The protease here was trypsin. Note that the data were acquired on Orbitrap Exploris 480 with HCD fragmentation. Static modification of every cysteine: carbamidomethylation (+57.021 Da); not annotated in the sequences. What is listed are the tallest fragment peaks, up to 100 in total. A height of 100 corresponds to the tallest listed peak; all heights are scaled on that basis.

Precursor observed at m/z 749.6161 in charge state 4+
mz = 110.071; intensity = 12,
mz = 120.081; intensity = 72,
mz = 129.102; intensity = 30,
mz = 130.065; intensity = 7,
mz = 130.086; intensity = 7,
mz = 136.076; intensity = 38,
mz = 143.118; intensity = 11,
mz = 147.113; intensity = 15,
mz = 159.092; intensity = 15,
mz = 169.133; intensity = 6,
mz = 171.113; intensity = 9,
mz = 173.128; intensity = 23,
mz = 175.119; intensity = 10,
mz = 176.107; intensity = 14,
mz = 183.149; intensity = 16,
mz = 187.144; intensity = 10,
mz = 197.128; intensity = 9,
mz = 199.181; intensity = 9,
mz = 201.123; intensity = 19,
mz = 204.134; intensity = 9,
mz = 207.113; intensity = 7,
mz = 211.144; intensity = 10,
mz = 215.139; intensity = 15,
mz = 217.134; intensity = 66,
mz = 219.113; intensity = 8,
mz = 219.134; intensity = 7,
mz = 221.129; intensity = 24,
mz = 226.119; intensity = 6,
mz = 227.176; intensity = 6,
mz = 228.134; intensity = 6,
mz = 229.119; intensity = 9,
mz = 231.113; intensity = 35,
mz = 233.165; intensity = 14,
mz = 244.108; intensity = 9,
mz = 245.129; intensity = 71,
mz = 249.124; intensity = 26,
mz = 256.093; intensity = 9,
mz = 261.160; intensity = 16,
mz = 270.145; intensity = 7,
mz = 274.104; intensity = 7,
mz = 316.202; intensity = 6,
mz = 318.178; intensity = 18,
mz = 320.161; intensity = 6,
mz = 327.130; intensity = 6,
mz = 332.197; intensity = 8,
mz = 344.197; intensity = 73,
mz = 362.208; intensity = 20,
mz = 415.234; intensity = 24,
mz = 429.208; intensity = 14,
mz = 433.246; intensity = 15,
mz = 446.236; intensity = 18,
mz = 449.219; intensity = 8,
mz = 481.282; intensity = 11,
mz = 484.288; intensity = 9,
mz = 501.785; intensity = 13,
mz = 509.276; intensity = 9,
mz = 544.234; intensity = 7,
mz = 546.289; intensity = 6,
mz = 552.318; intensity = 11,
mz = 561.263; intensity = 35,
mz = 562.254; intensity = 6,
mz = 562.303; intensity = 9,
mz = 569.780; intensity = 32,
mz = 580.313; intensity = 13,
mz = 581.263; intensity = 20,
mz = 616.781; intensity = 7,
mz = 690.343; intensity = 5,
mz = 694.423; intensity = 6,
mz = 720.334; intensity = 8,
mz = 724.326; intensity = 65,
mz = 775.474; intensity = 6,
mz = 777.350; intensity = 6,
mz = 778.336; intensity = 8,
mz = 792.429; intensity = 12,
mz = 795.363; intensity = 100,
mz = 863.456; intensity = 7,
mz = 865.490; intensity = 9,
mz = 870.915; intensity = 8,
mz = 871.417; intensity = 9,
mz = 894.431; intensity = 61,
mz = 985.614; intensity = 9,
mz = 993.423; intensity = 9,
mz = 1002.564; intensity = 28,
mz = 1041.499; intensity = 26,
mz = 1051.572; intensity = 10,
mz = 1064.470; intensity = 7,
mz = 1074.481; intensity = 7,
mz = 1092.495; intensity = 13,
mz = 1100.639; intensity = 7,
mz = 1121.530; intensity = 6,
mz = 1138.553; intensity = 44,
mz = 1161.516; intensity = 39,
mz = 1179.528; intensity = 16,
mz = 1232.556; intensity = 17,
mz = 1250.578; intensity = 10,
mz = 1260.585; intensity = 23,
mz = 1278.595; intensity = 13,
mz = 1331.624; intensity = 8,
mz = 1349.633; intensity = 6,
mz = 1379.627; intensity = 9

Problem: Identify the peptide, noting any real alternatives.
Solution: FTLFAPDEAVAHGDTVSVPFVAYDQNGK
ID confidence: 99%

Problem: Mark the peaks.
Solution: H immonium 110.071, F immonium 120.081, y1-H2O 129.102, y1-NH3 130.086, Y immonium 136.076, internal AV-CO 143.118, y1 147.113, internal VP-CO 169.133, internal AV 171.113, internal TV-CO 173.128, internal TL-CO 187.144, internal VP 197.128, internal TV 201.123, y2 204.134, internal TL 215.139, internal PF-CO 217.134, internal FA 219.113, a2 221.129, b2-H2O 231.113, internal LF-CO 233.165, internal PF 245.129, b2 249.124, internal GDT-H2O 256.093, internal LF 261.160, internal GDT 274.104, y3 318.178, internal LFA 332.197, b3-H2O 344.197, b3 362.208, internal PFVA 415.234, y4-NH3 429.208, internal TLFA 433.246, y4 446.236, a4 481.282, b4 509.276, y5-NH3 544.234, a5 552.318, y5 561.263, b5-H2O 562.303, y10^2 569.780, b5 580.313, y6 724.326, y7-H2O 777.350, y7-NH3 778.336, y7 795.363, b17-H2O^2 870.915, b17-H2O^2+i 871.417, y8 894.431, y9 1041.499, y10-NH3 1121.530, y10 1138.553

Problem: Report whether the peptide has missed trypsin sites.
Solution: Missed cleavages: none.